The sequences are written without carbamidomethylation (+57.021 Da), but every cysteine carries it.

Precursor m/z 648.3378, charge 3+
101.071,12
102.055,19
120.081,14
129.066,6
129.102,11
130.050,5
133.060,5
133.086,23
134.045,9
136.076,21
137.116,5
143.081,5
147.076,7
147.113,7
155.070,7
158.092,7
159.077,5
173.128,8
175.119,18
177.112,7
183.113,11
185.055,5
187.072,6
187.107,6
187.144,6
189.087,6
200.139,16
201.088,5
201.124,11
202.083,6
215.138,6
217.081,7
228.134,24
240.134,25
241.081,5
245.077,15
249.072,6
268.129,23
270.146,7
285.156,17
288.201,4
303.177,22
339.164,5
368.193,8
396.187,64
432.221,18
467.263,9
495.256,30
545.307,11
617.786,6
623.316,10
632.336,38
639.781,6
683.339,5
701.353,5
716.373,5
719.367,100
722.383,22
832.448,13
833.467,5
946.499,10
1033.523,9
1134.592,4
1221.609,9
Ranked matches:
#1 [Gln->pyro-Glu]-QGVQVQVSTSNISSLEGAR [99%]
Modified residues: cyclisation to pyroglutamate on the N-terminus
Chemical formula: C80H135N25O31
Calculated mass: 1941.9756 Da
Error: +8.2 ppm
Bonds covered: 14 of 18
Neutral mass: 1941.992 Da
Residues the ladder does not order: Q1-V3, S8-T9, G17-A18
Assigned peaks:
ion	m/z
immonium Q	101.071
immonium E	102.055
internal GA	129.066
y1-NH3	158.092
internal EG-CO	159.077
internal IS-CO	173.128
y1	175.119
internal IS-H2O	183.113
internal EG	187.072
internal VS	187.107
internal ST	189.087
internal VQ-CO	200.139
internal IS	201.124
internal SN	202.083
internal VQ	228.134
a3	240.134
b3	268.129
internal GVQ	285.156
y3	303.177
a4	368.193
b4	396.187
y4	432.221
a5	467.263
b5	495.256
y5	545.307
b6	623.316
y6	632.336
y7-H2O	701.353
y7	719.367
b7	722.383
y8	832.448
y9	946.499
y10	1033.523
y12	1221.609

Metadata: organism=Homo sapiens. Experimental condition: material: breast tumour tissue (FFPE) spiked with super-SILAC mix. The protein sample was treated with trypsin for digestion. Fragmentation mode: HCD.